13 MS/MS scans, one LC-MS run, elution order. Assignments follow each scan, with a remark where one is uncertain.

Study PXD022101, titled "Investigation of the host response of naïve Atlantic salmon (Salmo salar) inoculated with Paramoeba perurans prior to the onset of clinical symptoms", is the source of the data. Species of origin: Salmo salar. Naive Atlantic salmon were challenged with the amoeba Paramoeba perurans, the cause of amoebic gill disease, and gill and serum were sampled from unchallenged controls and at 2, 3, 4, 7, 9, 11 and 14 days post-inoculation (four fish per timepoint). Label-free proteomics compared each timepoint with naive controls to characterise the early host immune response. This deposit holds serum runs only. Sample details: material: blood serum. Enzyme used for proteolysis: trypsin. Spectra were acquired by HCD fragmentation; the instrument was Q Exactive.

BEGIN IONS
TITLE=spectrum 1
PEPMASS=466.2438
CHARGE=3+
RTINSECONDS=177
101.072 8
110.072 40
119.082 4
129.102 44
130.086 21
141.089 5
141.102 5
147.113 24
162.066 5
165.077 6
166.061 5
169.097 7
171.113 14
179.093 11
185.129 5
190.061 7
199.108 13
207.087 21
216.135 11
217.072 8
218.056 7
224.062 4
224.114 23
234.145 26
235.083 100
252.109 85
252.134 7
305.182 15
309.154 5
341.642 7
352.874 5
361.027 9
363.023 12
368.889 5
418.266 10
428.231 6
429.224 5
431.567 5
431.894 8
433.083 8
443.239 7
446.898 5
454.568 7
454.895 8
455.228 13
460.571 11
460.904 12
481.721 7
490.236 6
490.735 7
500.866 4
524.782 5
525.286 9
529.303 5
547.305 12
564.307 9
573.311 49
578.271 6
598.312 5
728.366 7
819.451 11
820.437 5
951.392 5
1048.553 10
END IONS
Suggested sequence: NHPTQSK[Carbamidomethyl]ELASK
Conf.: 0.75
Lower-ranked matches: none
Fragment annotation: 101.072 is imm Q | 110.072 is imm H | 129.102 is y1-H2O | 130.086 is y1-NH3 | 147.113 is y1 | 171.113 is internal PT-CO | 185.129 is internal LA | 199.108 is internal PT | 216.135 is y2-H2O | 224.114 is a2 | 234.145 is y2 | 235.083 is b2-NH3 | 252.109 is b2 | 305.182 is y3 | 418.266 is y4 | 428.231 is y11^3 | 460.571 is p-NH3^3 | 460.904 is p-NH3^3 13C | 481.721 is b8-NH3^2 | 490.236 is b8^2 | 524.782 is y9^2 | 529.303 is y5-H2O | 547.305 is y5 | 564.307 is y10-H2O^2 | 573.311 is y10^2 | 578.271 is b5 | 819.451 is y7 | 1048.553 is y9

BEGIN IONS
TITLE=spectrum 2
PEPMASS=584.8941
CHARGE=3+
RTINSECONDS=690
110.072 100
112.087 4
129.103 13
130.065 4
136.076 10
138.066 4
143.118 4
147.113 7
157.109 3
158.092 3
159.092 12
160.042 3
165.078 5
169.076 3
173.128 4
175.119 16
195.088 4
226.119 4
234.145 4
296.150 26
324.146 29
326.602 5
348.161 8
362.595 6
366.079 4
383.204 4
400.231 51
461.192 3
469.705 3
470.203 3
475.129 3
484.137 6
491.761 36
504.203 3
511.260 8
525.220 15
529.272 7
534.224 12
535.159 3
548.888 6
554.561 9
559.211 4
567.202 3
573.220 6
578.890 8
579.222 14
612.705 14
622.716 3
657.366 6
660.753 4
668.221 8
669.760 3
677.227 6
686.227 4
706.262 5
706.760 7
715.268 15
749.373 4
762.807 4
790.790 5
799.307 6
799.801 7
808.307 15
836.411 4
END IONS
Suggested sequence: HWSC[Carbamidomethyl]DENEKEPGAR with a calcium ion in place of two protons (+37.947 Da); the site is not settled
Conf.: 0.90
Lower-ranked matches: none
Fragment annotation: 110.072 is imm H | 112.087 is imm R-NH3 | 157.109 is y1-H2O | 158.092 is y1-NH3 | 159.092 is imm W | 175.119 is y1 | 226.119 is internal PGA | 296.150 is a2 | 324.146 is b2 | 383.204 is y4-NH3 | 400.231 is y4 | 475.129 is b7-H2O^2 | 484.137 is b7^2 | 511.260 is y5-H2O | 525.220 is y9-H2O^2 | 529.272 is y5 | 534.224 is y9^2 | 578.890 is p-H2O^3 | 579.222 is p-NH3^3 | 612.705 is b9^2 | 657.366 is y6 | 668.221 is b5-H2O | 677.227 is b10^2 | 686.227 is b5 | 706.262 is y12-H2O^2 | 706.760 is y12-NH3^2 | 715.268 is y12^2 | 799.307 is y13-H2O^2 | 799.801 is y13-NH3^2 | 808.307 is y13^2

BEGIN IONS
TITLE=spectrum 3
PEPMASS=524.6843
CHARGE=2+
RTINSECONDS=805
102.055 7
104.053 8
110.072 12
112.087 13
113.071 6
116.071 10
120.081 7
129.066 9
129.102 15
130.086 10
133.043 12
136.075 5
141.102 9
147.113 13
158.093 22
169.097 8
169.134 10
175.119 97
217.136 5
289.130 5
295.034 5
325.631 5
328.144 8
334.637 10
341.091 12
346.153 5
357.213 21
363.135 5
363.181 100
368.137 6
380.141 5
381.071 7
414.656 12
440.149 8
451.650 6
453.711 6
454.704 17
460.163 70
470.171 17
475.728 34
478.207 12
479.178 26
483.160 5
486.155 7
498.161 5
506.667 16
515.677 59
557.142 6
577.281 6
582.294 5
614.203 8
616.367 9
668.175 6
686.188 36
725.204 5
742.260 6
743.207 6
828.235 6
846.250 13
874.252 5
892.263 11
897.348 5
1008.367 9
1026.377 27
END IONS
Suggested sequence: EC[Carbamidomethyl]C[Carbamidomethyl]VDGMR, carrying a sodium ion in place of a proton (+21.982 Da) at an undetermined site
Conf.: 0.90
Lower-ranked matches: none
Fragment annotation: 104.053 is imm M | 112.087 is imm R-NH3 | 133.043 is imm C(cam) | 158.093 is y1-NH3 | 175.119 is y1 | 289.130 is y2-NH3 | 346.153 is y3-NH3 | 363.181 is y3 | 478.207 is y4 | 515.677 is p-H2O^2 | 577.281 is y5 | 668.175 is b5-H2O | 686.188 is b5 | 725.204 is b6-H2O | 743.207 is b6 | 846.250 is a7 | 874.252 is b7 | 897.348 is y7

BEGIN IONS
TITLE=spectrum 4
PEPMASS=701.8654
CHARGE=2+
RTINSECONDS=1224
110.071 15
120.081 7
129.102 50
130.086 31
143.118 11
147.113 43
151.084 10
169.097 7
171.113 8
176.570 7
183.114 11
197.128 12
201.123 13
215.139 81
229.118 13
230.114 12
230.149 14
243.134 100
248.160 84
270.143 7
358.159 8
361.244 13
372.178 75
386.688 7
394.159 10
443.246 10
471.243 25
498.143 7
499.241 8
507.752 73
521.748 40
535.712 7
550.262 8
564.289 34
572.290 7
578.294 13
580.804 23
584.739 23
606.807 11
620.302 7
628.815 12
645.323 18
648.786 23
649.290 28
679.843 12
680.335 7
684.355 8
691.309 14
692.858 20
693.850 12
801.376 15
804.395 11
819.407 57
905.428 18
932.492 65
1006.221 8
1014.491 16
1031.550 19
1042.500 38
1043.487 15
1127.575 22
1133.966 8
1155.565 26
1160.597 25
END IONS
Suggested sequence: no confident match

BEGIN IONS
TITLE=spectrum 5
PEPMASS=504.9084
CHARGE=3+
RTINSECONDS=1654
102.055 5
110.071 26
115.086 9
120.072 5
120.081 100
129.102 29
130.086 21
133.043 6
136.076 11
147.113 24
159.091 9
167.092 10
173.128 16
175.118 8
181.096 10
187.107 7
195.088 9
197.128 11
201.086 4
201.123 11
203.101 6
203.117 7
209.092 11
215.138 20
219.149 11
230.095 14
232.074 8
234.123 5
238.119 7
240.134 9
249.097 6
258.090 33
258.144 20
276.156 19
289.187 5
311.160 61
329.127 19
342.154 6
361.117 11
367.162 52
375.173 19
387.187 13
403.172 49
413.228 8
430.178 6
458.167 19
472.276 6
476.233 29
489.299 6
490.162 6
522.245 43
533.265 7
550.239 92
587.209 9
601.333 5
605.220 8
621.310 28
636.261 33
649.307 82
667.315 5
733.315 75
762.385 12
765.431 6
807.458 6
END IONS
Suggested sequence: EPGHFVLPC[Carbamidomethyl]AEEK
Conf.: 0.99
Lower-ranked matches: none
Specificity: one end was not made by the enzyme
Fragment annotation: 102.055 is a1 | 110.071 is imm H | 120.081 is imm F | 129.102 is y1-H2O | 130.086 is y1-NH3 | 133.043 is imm C(cam) | 147.113 is y1 | 167.092 is internal GH-CO | 195.088 is internal GH | 201.086 is internal AE | 203.101 is y3^2 | 209.092 is b2-H2O | 230.095 is internal PC[Carbamidomethyl]-CO | 232.074 is internal C[Carbamidomethyl]A | 258.090 is internal PC[Carbamidomethyl] | 258.144 is y2-H2O | 276.156 is y2 | 329.127 is internal PC[Carbamidomethyl]A | 342.154 is internal GHF | 361.117 is internal C[Carbamidomethyl]AE | 367.162 is y6^2 | 387.187 is y3-H2O | 403.172 is b4-H2O | 458.167 is internal PC[Carbamidomethyl]AE | 476.233 is y4 | 490.162 is internal C[Carbamidomethyl]AEE | 550.239 is b5-H2O | 587.209 is internal PC[Carbamidomethyl]AEE | 636.261 is y5 | 649.307 is b6-H2O | 667.315 is b6 | 733.315 is y6 | 762.385 is b7-H2O

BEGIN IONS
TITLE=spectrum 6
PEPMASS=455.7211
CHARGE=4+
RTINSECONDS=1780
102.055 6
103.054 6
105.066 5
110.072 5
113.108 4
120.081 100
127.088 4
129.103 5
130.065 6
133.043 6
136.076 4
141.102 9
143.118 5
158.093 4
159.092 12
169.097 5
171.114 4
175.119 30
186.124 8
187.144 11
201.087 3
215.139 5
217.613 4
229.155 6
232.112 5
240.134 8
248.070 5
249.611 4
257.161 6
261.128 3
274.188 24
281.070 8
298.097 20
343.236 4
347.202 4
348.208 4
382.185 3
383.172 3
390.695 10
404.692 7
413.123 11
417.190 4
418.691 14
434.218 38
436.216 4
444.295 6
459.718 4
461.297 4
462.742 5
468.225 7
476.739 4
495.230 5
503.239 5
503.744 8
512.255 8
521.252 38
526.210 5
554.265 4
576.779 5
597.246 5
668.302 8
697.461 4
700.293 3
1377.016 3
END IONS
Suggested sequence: C[Carbamidomethyl]HDLAAK[Carbamidomethyl]VAEFSC[Carbamidomethyl]VR
Conf.: 0.70
Lower-ranked matches: none
Fragment annotation: 102.055 is imm E | 110.072 is imm H | 120.081 is imm F | 133.043 is a1 | 143.118 is internal VA-CO | 158.093 is y1-NH3 | 171.114 is internal VA | 175.119 is y1 | 201.087 is internal AE | 217.613 is y3^2 | 248.070 is internal SC[Carbamidomethyl] | 257.161 is y2-NH3 | 261.128 is y4^2 | 274.188 is y2 | 298.097 is b2 | 413.123 is b3 | 417.190 is y3-NH3 | 418.691 is b7-NH3^2 | 434.218 is y3 | 468.225 is b8-NH3^2 | 476.739 is b8^2 | 503.239 is y4-H2O | 503.744 is b9-NH3^2 | 512.255 is b9^2 | 521.252 is y4 | 526.210 is b4 | 576.779 is b10^2 | 597.246 is b5

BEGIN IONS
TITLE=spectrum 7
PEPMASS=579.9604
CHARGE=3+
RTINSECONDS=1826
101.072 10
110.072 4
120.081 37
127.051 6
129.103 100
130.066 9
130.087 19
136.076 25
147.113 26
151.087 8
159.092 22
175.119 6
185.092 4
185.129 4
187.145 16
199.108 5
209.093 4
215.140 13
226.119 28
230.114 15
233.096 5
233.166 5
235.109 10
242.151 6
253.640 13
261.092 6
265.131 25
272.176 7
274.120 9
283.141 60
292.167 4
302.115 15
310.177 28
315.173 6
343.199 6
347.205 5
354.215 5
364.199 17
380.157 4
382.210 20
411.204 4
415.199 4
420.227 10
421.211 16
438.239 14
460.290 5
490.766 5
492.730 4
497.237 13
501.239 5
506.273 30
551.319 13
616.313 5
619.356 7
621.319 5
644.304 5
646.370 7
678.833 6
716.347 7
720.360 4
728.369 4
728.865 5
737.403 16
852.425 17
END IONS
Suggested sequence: D[Dehydrated]GKVDFNKDWIQYK
Conf.: 0.85
Lower-ranked matches: none
Fragment annotation: 101.072 is imm Q | 120.081 is imm F | 127.051 is a2 | 129.103 is y1-H2O | 130.087 is y1-NH3 | 136.076 is imm Y | 147.113 is y1 | 159.092 is imm W | 242.151 is internal IQ | 265.131 is b3-H2O | 274.120 is internal DW-CO | 283.141 is b3 | 292.167 is y2-H2O | 302.115 is internal DW | 310.177 is y2 | 343.199 is internal KVD | 354.215 is a4 | 364.199 is b4-H2O | 382.210 is b4 | 415.199 is internal DWI | 420.227 is y3-H2O | 421.211 is y3-NH3 | 438.239 is y3 | 490.766 is y7^2 | 492.730 is b9-NH3^2 | 497.237 is b5 | 501.239 is b9^2 | 551.319 is y4 | 616.313 is a6 | 621.319 is y9^2 | 644.304 is b6 | 678.833 is y10^2 | 728.369 is y11^2 | 728.865 is y11^2 13C | 737.403 is y5 | 852.425 is y6

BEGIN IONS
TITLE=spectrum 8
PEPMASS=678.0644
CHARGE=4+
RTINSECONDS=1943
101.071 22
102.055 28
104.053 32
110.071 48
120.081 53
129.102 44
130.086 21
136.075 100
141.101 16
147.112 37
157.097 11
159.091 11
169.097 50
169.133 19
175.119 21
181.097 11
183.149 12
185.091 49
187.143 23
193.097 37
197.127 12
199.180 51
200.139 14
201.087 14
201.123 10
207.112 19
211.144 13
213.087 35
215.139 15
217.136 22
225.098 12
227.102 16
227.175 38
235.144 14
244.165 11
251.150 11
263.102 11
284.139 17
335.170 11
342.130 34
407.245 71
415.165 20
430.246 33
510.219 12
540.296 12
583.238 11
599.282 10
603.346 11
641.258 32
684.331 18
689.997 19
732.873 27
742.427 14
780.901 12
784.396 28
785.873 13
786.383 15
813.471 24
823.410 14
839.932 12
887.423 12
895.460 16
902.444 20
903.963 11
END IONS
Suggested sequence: DPEPAMPPTTTAESPFHC[Carbamidomethyl]PSKPWK at M+1
Conf.: 0.90
Lower-ranked matches: none
Fragment annotation: 102.055 is imm E | 104.053 is imm M | 110.071 is imm H | 120.081 is imm F | 129.102 is y1-H2O | 130.086 is y1-NH3 | 147.112 is y1 | 159.091 is imm W | 185.091 is a2 | 207.112 is y3-NH3^2 | 213.087 is b2 | 342.130 is b3 | 430.246 is y3 | 510.219 is b5 | 641.258 is b6 | 689.997 is y18^3 | 742.427 is y6 | 785.873 is y13^2 | 902.444 is y7

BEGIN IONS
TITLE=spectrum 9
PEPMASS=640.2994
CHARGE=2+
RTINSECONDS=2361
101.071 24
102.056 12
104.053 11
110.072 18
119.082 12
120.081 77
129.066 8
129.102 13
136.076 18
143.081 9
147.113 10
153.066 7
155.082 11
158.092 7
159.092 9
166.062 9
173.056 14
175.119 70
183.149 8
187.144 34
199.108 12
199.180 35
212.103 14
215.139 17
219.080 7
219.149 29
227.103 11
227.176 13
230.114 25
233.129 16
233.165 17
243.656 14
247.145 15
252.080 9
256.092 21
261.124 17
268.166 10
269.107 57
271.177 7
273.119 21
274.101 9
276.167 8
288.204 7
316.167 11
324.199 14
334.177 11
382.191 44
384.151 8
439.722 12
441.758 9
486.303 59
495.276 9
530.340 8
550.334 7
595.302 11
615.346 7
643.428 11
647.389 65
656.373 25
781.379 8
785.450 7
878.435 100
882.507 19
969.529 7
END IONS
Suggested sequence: GDTQPWC[Carbamidomethyl]FIR
Conf.: 0.99
Lower-ranked matches: none
Specificity: one end was not made by the enzyme
Fragment annotation: 101.071 is imm Q | 120.081 is imm F | 158.092 is y1-NH3 | 159.092 is imm W | 173.056 is b2 | 175.119 is y1 | 256.092 is b3-H2O | 271.177 is y2-NH3 | 274.101 is b3 | 288.204 is y2 | 384.151 is b4-H2O | 439.722 is y6^2 | 595.302 is y4 | 781.379 is y5 | 878.435 is y6

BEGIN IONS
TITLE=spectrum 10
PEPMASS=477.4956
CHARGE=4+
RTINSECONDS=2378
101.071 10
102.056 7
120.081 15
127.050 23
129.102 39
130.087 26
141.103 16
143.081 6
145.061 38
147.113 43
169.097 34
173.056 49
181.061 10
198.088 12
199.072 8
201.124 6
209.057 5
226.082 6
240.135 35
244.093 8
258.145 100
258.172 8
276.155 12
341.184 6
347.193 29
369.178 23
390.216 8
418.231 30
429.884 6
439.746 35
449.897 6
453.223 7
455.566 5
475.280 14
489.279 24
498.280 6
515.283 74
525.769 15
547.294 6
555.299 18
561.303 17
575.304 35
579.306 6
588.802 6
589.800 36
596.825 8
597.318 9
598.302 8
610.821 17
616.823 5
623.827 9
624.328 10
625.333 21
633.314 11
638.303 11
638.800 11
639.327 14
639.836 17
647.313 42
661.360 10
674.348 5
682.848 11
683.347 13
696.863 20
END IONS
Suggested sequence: DGAGDVAFIKPLAVPAAEK + a potassium ion in place of a proton (+37.956 Da) (site open)
Conf.: 0.40
Lower-ranked matches: none
Fragment annotation: 102.056 is imm E | 120.081 is imm F | 129.102 is y1-H2O | 130.087 is y1-NH3 | 141.103 is internal PA-CO | 143.081 is internal AA | 145.061 is a2 | 147.113 is y1 | 169.097 is internal PA | 173.056 is b2 | 226.082 is b3-H2O | 240.135 is internal PAA | 244.093 is b3 | 258.145 is y5^2 | 276.155 is y2 | 347.193 is y3 | 369.178 is internal PAAE | 418.231 is y4 | 515.283 is y5 | 555.299 is y16^3 | 638.800 is b13-NH3^2 | 647.313 is b13^2

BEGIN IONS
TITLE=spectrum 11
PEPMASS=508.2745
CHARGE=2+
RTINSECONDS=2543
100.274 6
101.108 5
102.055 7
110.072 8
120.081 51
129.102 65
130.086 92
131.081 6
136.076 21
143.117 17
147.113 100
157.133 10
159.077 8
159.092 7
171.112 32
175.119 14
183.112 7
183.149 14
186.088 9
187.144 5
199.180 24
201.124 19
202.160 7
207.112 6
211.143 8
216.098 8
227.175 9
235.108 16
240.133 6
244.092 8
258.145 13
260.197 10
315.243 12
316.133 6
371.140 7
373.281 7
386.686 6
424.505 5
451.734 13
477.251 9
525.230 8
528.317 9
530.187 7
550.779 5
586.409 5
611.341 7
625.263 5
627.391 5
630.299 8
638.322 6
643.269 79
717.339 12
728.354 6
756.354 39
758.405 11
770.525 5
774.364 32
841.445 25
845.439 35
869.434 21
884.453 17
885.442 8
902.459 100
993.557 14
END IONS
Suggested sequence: LGSFTDLLK + a sodium ion in place of a proton (+21.982 Da) (site open)
Conf.: 0.90
Lower-ranked matches: none
Fragment annotation: 101.108 is imm K | 120.081 is imm F | 129.102 is y1-H2O | 130.086 is y1-NH3 | 143.117 is a2 | 147.113 is y1 | 171.112 is b2 | 199.180 is internal LL-CO | 207.112 is internal SF-CO | 227.175 is internal LL | 235.108 is internal SF | 240.133 is b3-H2O | 258.145 is b3 | 260.197 is y2 | 373.281 is y3 | 451.734 is y8^2 | 611.341 is y5 | 625.263 is b6-H2O | 643.269 is b6 | 728.354 is a7 | 756.354 is b7 | 758.405 is y6 | 841.445 is a8 | 845.439 is y7 | 869.434 is b8 | 884.453 is y8-H2O | 902.459 is y8

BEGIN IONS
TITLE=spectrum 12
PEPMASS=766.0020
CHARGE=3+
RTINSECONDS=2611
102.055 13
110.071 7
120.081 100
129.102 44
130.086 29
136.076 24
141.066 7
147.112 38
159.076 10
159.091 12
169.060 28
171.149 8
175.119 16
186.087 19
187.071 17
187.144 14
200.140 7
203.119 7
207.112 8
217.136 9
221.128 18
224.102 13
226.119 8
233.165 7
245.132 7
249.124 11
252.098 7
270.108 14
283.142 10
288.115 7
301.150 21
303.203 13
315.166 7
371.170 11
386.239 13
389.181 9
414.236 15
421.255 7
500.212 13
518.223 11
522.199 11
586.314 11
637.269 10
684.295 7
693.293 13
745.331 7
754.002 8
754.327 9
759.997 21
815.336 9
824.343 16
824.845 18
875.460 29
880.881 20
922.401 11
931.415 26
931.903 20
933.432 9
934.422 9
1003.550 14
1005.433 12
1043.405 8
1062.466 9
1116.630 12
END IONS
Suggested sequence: no peptide assigned

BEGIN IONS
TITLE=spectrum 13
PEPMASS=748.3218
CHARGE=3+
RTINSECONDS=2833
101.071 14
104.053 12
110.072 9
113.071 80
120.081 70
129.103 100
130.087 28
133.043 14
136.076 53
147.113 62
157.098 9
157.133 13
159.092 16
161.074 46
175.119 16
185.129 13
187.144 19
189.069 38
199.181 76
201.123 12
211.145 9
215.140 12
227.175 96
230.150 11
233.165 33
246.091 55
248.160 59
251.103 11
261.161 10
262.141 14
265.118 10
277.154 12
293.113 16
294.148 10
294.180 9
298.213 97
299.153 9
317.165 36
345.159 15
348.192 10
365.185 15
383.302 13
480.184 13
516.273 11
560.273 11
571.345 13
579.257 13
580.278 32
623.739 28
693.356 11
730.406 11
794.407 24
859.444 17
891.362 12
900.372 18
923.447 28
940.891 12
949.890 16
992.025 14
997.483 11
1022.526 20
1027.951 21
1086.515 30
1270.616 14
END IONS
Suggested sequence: GMGVVSAFGDTADFSAISEDTK + a calcium ion in place of two protons (+37.947 Da) (site open)
Conf.: 0.40
Lower-ranked matches: none
Fragment annotation: 104.053 is imm M | 120.081 is imm F | 129.103 is y1-H2O | 130.087 is y1-NH3 | 147.113 is y1 | 161.074 is a2 | 189.069 is b2 | 230.150 is y2-H2O | 246.091 is b3 | 248.160 is y2 | 317.165 is a4 | 345.159 is b4 | 579.257 is y5 | 891.362 is y17-H2O^2 | 900.372 is y17^2 | 940.891 is y18-H2O^2 | 997.483 is y9 | 1027.951 is y20^2